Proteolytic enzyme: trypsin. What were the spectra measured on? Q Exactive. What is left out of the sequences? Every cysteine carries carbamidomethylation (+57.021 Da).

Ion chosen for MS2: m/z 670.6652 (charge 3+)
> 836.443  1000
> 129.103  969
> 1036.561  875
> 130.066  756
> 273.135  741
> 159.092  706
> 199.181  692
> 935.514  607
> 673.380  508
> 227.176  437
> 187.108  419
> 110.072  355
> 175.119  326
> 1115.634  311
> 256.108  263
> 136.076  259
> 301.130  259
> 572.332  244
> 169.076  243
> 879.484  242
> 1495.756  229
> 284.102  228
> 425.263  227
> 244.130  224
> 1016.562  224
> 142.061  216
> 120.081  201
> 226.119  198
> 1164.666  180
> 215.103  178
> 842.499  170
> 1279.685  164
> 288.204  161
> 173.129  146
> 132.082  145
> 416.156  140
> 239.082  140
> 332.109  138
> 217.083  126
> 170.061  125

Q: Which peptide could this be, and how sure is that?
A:
* NWDVSEDKTVYTFHLR (99%)

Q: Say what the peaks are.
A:
175.119,y1
288.204,y2
425.263,y3
572.332,y4
673.380,y5
836.443,y6
935.514,y7
1036.561,y8
1164.666,y9
1279.685,y10
1495.756,y12
301.130,b2
416.156,b3
284.102,b2-NH3
273.135,a2
187.108,int(VS)
215.103,int(DV)
217.083,int(SE)
244.130,int(DK)
332.109,int(SED)
110.072,H immonium
120.081,F immonium
136.076,Y immonium
159.092,W immonium

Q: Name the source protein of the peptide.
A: Peptide ABC transporter substrate-binding protein (FUT82_11305, A0AAE6IUE4, Treponema phagedenis), residues 86 to 101 (other genes whose proteins hold it: 1).

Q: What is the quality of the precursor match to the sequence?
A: Theory gives m/z 670.6620; the error is then +4.7 ppm.